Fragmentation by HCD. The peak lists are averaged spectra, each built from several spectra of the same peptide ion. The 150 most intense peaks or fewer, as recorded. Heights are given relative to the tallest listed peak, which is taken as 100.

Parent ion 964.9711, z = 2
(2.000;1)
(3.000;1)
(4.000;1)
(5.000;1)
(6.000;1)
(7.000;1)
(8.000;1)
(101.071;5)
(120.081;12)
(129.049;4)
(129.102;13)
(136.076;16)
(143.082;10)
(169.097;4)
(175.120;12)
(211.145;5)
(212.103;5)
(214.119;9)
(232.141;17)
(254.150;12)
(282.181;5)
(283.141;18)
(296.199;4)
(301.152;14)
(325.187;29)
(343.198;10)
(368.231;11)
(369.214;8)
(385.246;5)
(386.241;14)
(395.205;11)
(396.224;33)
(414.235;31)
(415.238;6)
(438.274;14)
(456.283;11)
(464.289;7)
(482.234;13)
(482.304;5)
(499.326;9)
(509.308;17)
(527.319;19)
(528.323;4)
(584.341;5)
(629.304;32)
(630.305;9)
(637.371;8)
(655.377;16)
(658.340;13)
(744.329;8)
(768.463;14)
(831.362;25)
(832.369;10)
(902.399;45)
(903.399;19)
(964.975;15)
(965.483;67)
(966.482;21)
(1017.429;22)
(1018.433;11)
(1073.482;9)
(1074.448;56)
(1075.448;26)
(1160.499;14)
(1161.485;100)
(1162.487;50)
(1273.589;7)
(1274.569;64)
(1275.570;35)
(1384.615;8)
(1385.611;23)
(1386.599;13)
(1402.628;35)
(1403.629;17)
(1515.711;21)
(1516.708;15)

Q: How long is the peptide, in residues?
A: 19 residues.

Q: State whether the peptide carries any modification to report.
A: Yes. Modification list: deamidation on N11.

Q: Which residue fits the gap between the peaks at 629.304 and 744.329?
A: gap=115.025; residue=aspartate (D); residue mass=115.027

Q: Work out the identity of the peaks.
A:
imm. Q: 101.07
imm. F: 120.08
imm. Y: 136.08
b2: 143.08
y1: 175.12
b3: 214.12
y2: 232.14
b4-H2O: 283.14
b4: 301.15
int AASL: 343.20
int ASLL: 385.25
a5: 386.24
y3: 395.21
b5-H2O: 396.22
b5: 414.24
b5 M+1: 415.24
y4: 482.23
a6: 499.33
b6-H2O: 509.31
b6: 527.32
b6 M+1: 528.32
y5: 629.30
y5 M+1: 630.31
b7-H2O: 637.37
b7: 655.38
y6: 744.33
b8: 768.46
y7: 831.36
y7 M+1: 832.37
y8: 902.40
y8 M+1: 903.40
precursor^2: 964.98
y9: 1017.43
y9 M+1: 1018.43
y10: 1074.45
y10 M+1: 1075.45
y11: 1161.49
y11 M+1: 1162.49
y12: 1274.57
y12 M+1: 1275.57
y13-H2O: 1384.62
y13-NH3: 1385.61
y13-NH3 M+1: 1386.60
y13: 1402.63
y13 M+1: 1403.63
y14: 1515.71
y14 M+1: 1516.71

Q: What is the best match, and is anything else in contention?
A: AAASLLQLSGN[Deamidated]ASDFSYGR
Reliability: 0.99

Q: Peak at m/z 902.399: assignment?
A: m/z 902.399 corresponds to y8, i.e. the last 8 residues (ASDFSYGR), charge 1+.

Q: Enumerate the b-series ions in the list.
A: b2, b3, b4, b5, b6, b7 and b8.

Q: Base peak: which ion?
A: m/z 1161.485: y11, the last 11 residues (SGNASDFSYGR), charge 1+.

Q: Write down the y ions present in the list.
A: y1, y2, y3, y4, y5, y6, y7, y8, y9, y10, y11, y12, y13 and y14.